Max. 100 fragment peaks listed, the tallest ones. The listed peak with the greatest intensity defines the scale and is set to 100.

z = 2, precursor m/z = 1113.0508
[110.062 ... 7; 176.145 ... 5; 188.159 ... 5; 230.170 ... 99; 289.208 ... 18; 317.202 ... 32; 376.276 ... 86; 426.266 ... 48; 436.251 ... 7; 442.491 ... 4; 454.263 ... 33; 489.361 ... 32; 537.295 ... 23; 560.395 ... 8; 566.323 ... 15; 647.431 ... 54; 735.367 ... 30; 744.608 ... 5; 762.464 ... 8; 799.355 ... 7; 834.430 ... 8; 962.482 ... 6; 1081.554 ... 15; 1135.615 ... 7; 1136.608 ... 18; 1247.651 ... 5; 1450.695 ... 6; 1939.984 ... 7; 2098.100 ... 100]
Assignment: [+229.1629]-SHM[+15.9949]M[+15.9949]DVQGSTQDSAIK[+229.1629] (firm)
Mods: a TMT 6/10/11-plex tag on the N-terminus, oxidation on M3, oxidation on M4 and a TMT 6/10/11-plex tag on K16 | Molecular formula: C85[13C]8H155N23[15N]2O33S2 | Monoisotopic mass: 2224.0870 Da | Precursor error: +0.0 ppm | Backbone bonds with an ion: 8 of 15 | Protein match: Protein disulfide-isomerase A4 (PDIA4, P13667) | Position in protein: 371-386 | Taxon: Homo sapiens | Measured neutral mass: 2224.087 Da
Fragment ions: 376.276 [y1]; 489.361 [y2]; 560.395 [y3]; 647.431 [y4]; 762.464 [y5]; 1135.615 [y9]; 317.202 [b1]; 454.263 [b2]; 436.251 [b2-18]; 289.208 [a1]; 426.266 [a2]; 230.170 [intact tag]

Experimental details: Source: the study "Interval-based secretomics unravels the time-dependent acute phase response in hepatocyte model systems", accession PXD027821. Derived from Homo sapiens. Experimental condition: material: secretome (cell culture supernatant). Proteins were subjected to digestion with trypsin. The spectra were recorded on Q Exactive.